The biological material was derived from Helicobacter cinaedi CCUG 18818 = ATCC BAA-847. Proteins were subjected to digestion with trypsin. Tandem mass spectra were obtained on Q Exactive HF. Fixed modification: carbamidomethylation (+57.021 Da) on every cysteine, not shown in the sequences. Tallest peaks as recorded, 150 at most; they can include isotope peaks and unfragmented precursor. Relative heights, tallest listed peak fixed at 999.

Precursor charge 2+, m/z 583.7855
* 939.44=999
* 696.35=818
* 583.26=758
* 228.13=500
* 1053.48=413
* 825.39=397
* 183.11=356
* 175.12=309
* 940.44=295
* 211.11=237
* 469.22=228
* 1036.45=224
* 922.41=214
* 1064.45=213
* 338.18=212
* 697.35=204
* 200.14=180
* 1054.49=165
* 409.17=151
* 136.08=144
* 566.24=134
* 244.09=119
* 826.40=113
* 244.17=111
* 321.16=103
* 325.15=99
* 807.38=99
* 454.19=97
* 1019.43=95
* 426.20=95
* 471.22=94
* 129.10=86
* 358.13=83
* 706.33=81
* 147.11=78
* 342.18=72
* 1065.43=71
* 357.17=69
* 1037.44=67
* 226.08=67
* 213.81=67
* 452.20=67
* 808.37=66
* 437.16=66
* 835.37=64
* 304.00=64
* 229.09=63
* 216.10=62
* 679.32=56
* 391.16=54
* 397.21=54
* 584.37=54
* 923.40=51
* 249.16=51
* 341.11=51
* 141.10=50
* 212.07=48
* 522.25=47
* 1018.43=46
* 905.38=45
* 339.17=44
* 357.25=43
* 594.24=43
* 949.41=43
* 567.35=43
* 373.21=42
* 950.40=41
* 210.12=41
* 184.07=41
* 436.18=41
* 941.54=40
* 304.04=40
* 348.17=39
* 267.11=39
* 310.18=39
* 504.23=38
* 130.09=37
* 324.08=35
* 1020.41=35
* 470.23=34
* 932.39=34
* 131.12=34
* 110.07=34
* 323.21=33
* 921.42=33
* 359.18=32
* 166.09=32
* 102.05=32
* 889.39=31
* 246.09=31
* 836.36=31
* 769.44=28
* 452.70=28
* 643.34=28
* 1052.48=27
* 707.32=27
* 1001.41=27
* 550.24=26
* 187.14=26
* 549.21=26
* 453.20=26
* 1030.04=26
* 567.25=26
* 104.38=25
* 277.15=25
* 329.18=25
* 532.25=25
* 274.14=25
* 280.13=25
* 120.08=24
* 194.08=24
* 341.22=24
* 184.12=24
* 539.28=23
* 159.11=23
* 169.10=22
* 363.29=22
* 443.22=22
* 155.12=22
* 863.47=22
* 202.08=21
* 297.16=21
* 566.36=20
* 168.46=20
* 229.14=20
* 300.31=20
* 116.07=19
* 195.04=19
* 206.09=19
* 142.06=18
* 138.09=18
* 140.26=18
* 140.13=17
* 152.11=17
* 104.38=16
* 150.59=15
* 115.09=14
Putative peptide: LNNELNMYR, 99%
PTMs: none
Intensity explained: 60%
Residues the ladder does not order: L5-N6
Assignments: imm. E = 102.05, imm. Y = 136.08, y1 = 175.12, a2 = 200.14, b2-H2O = 210.12, b2-NH3 = 211.11, internal NE-CO = 216.10, internal NE-H2O = 226.08, b2 = 228.13, internal NN = 229.09, b2 isotope = 229.14, internal NE = 244.09, internal NM = 246.09, y2-NH3 = 321.16, b3-NH3 = 325.15, y2 = 338.18, internal NEL-H2O = 339.17, b3 = 342.18, internal NEL = 357.17, internal NNE = 358.13, a4 = 443.22, y3-NH3 = 452.20, y3-NH3 isotope = 453.20, b4-NH3 = 454.19, y3 = 469.22, y3 isotope = 470.23, b4 = 471.22, y4-NH3 = 566.24, y5-NH3 = 679.32, y5 = 696.35, y5 isotope = 697.35, y6-H2O = 807.38, y6-NH3 = 808.37, y6 = 825.39, y6 isotope = 826.40, y7-H2O = 921.42, y7-NH3 = 922.41, y7 = 939.44, y7 isotope = 940.44, y8-NH3 = 1036.45, y8 = 1053.48, y8 isotope = 1054.49